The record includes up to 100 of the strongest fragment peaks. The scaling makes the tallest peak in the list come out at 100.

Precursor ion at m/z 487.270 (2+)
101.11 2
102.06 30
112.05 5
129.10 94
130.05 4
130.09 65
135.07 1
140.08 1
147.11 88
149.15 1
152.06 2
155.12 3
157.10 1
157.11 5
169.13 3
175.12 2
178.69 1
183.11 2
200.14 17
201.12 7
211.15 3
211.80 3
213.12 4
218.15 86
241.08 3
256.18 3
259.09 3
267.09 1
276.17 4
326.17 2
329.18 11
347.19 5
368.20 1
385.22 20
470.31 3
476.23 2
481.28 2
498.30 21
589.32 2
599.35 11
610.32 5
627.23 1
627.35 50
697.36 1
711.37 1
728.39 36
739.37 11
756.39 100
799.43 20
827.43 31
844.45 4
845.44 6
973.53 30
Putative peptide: RVEIEEAK (99%)
Molecular formula: C41H72N12O15 | Intensity explained: 92% | Protein match: Large ribosomal subunit assembly factor BipA (bipA, O07631) | Position in protein: 264-271 | Protein's organism: Bacillus subtilis | Stretches of unproven order: R1-V2
Marked peaks: 101.11: imm(K) | 102.06: imm(E) | 129.10: y1-18 | 130.09: y1-17 | 147.11: y1 | 200.14: y2-18 | 201.12: y2-17 | 218.15: y2 | 241.08: internal EE-18 | 256.18: b2 | 259.09: internal EE | 329.18: y3-18 | 347.19: y3 | 368.20: b3-17 | 385.22: b3 | 470.31: a4 | 476.23: y4 | 481.28: b4-17 | 498.30: b4 | 589.32: y5 | 599.35: a5 | 610.32: b5-17 | 627.35: b5 | 728.39: a6 | 739.37: b6-17 | 756.39: b6 | 799.43: a7 | 827.43: b7 | 973.53: precursor

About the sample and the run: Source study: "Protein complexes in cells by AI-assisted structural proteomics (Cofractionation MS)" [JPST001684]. Source species: Bacillus subtilis subsp. subtilis str. 168. Experimental condition: strain: 168. Protein cleavage by trypsin. Spectra from Q Exactive.